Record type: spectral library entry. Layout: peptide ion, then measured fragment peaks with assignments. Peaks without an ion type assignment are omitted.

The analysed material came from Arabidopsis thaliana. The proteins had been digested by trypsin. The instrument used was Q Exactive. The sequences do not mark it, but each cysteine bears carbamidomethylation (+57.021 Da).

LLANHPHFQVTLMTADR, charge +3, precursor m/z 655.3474
[462.230] 19.9 = y4 | [465.749] 6.3 = b8²⁺ | [529.781] 31.2 = b9²⁺ | [549.312] 6.6 = b5 | [579.315] 7.4 = b10²⁺ |
[593.276] 40.9 = y5 | [609.317] 4.8 = int(PHFQV) | [620.841] 16.1 = b11-H2O²⁺ | [629.841] 7.7 = b11²⁺ | [659.834] 12.5 = y11²⁺ |
[706.362] 38.6 = y6 | [708.363] 36.5 = y12²⁺ | [767.887] 14.8 = y13-H2O²⁺ | [783.435] 18.0 = b7 | [807.407] 67.9 = y7 |
[833.915] 17.4 = y14²⁺ | [860.918] 18.7 = y15-NH3²⁺ | [869.429] 93.8 = y15²⁺ | [906.474] 40.5 = y8 | [925.973] 27.5 = y16²⁺ |
[930.489] 10.3 = b8 | [1034.533] 37.7 = y9 | [1181.601] 37.2 = y10 | [1318.672] 30.3 = y11 | [1415.718] 100.0 = y12
Confidence: very strong, 99%